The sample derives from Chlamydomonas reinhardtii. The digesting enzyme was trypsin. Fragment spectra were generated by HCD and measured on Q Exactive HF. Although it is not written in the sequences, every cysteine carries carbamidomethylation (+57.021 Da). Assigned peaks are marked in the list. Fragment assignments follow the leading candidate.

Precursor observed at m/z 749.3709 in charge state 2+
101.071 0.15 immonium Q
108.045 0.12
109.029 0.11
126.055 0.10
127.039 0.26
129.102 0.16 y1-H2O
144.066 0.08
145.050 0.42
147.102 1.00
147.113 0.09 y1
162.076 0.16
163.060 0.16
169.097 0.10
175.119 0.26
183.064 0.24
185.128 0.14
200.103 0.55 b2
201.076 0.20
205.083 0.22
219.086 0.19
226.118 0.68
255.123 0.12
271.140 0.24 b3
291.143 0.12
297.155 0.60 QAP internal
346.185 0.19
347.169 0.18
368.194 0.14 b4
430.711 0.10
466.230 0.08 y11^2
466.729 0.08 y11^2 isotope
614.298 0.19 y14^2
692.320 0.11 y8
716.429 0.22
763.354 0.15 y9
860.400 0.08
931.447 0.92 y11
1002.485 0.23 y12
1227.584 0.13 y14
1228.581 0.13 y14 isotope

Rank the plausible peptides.
AQAPQAPAAGGGTTGDK
Est. probability: 0.99

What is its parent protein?
Uncharacterized protein (CHLRE_07g322600v5, A0A2K3DJ48), residues 245 to 261.